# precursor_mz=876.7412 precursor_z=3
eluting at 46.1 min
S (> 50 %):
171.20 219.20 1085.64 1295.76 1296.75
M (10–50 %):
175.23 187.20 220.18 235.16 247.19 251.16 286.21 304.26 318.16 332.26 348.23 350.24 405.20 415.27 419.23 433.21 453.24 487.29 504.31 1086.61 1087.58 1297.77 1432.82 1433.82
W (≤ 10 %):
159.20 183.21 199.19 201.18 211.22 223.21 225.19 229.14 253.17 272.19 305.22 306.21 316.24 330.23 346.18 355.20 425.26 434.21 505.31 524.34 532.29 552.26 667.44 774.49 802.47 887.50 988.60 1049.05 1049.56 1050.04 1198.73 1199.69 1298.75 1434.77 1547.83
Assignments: 175.23 [y1], 667.44 [y5], 887.50 [y7], 988.60 [y8], 1085.64 [y9], 1198.73 [y10], 1295.76 [y11], 1432.82 [y12], 1547.83 [y13], 774.49 [y13^2], 1049.05 [y18^2], 247.19 [b2], 304.26 [b3], 433.21 [b4], 532.29 [b5], 487.29 [y4-NH3], 229.14 [b2-H2O], 286.21 [b3-H2O], 415.27 [b4-H2O], 219.20 [a2], 405.20 [a4], 504.31 [y4 or a5], 434.21 [b4 13C], 1086.61 [y9 13C], 1199.69 [y10 13C], 1296.75 [y11 13C], 1433.82 [y12 13C]
Peptide matches:
1. DMGEVSYVSLDHPIPTGYYPTMR (prob. 0.99)
PTMs: none
Elemental formula: C117H174N28O37S2
Theoretical neutral mass: 2627.2036 Da
Backbone bonds with an ion: 13 of 22
Neutral mass: 2627.202 Da
Order not fixed by the main ion series: D1-M2, S6-L10, G17-Y18, Y19-M22

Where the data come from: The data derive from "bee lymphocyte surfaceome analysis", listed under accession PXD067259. The sample was obtained from Apis mellifera. Experimental condition: material: hemocytes; extract: cell-surface tryptic shaving peptides. The peptides result from digestion with trypsin. For these measurements the instrument was Orbitrap Exploris 240 and fragmentation was done by HCD. The fragment scans are low resolution (about ±0.5 m/z).